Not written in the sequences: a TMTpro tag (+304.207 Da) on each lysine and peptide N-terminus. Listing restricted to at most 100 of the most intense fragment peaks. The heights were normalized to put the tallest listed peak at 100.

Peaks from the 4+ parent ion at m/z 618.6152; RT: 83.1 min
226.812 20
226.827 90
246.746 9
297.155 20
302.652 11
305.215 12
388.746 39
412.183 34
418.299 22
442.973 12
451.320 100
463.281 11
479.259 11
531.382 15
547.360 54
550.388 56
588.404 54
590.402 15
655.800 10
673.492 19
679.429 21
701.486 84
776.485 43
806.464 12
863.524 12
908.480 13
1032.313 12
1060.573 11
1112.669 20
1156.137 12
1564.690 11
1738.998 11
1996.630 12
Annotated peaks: {"y1": 451.320, "y2": 550.388, "y3": 679.429, "y4": 776.485, "y4++": 388.746, "y5": 863.524, "b1": 418.299, "b2": 531.382, "b3": 588.404, "b4": 701.486, "b8": 1112.669, "a4": 673.492, "internal-PAQ": 297.155, "internal-PAQD": 412.183, "tag ion": 305.215}
Peptide: LLGLPAQDPAAGSLSPEVK
Estimated confidence: almost certain
Elemental formula: C99[13C]14H189N23[15N]4O33
Theoretical neutral mass: 2470.4292 Da
Precursor mass error: +1.0 ppm
Explained intensity: 62%
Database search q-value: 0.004
Protein match: Component of the Tol biopolymer transport system (Bd2053, Q6MLF8)

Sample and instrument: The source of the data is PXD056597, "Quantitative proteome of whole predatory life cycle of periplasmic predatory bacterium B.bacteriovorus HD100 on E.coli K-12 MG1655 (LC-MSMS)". The sample analysed here came from Bdellovibrio bacteriovorus HD100. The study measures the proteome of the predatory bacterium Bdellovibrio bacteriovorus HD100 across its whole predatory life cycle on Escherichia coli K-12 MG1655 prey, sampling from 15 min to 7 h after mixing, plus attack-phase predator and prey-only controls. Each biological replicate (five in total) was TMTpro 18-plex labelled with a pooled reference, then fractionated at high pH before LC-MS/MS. Sample conditions: strain: HD100 and K-12 MG1655; material: cell pellet; genotype: wild type; medium: Ca/HEPES buffer. Proteins were proteolysed with trypsin. Analysis was carried out on Orbitrap Fusion Lumos.